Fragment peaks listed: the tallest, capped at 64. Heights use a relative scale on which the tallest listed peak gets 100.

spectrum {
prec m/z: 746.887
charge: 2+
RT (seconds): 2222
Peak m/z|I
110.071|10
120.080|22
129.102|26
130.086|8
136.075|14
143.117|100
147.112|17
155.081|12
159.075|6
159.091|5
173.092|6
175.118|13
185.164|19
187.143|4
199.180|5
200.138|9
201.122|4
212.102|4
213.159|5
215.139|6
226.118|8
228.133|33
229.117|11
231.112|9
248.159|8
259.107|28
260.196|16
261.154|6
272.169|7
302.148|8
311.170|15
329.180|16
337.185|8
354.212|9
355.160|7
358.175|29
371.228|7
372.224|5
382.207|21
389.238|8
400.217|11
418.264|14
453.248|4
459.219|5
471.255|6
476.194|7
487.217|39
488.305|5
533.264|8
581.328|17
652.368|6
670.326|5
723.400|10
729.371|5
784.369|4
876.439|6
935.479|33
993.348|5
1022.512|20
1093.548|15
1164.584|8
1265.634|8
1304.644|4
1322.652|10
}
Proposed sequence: [+57.0215]-IGTAASPDAAYGLTK
ID confidence: 0.80
Could also be: none
Neutral mass: 1491.759 Da
Annotation: y1-H2O = 129.10, y1-NH3 = 130.09, immonium Y = 136.08, a1 = 143.12, y1 = 147.11, TA-H2O internal = 155.08, GT internal = 159.08, TA internal = 173.09, LT-CO internal = 187.14, a2 = 200.14, LT internal = 215.14, b2 = 228.13, y2 = 248.16, b3-H2O = 311.17, b3 = 329.18, PDAA internal = 355.16, a4 = 372.22, b4-H2O = 382.21, b4 = 400.22, y4 = 418.26, b5-H2O = 453.25, b5 = 471.26, y5 = 581.33, y6 = 652.37, y7 = 723.40, y9 = 935.48, y10 = 1022.51, y11 = 1093.55, y12 = 1164.58, y13 = 1265.63, y14-H2O = 1304.64, y14 = 1322.65

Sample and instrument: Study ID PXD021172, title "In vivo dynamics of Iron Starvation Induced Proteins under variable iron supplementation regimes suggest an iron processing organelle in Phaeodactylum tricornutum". organism=Phaeodactylum tricornutum. Sample conditions: material: cells. Peptides were produced with trypsin as the protease. Spectra from Q Exactive Plus.